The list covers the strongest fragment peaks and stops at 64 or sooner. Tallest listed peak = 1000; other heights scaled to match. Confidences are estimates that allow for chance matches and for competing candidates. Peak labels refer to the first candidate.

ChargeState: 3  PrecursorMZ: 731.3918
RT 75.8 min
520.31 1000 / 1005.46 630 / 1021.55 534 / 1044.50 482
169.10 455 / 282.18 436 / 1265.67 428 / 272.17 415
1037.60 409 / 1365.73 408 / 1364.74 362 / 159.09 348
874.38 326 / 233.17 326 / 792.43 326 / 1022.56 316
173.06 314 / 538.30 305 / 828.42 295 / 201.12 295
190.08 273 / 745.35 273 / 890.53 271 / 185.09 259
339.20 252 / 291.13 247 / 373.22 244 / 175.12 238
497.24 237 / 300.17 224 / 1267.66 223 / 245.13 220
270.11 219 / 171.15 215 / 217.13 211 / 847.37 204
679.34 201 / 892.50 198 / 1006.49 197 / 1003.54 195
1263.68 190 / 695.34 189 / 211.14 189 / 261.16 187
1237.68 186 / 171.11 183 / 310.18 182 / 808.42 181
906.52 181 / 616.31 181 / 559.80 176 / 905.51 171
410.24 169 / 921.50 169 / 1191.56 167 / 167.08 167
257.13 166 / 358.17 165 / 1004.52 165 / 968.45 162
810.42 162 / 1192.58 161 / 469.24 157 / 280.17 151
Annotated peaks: 190.08: y2, 291.13: y3, 828.42: y9, 300.17: b2, 892.50: b7, 1021.55: b8, 559.80: b9(2+), 1265.67: b10, 1364.74: b11, 173.06: y2-17, 810.42: y9-18, 1003.54: b8-18, 1004.52: b8-17, 272.17: a2, 1237.68: a10, 257.13: int GAQ, 282.18: int PAL, 339.20: int PALG, 358.17: int GAQT, 410.24: int PALGA, 538.30: int PALGAQ, 159.09: immonium W
Candidate peptides:
1. LWQLLHTEPFVPALGAQTGN (0.90)
Modifications: none
Elemental formula: C102H154N26O28
Theoretical neutral mass: 2191.1426 Da
Explained intensity: 35%
Neutral mass: 2191.154 Da
Cleavage: one end was not made by the enzyme

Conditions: Protein cleavage by trypsin. For these spectra the fragmentation method was HCD.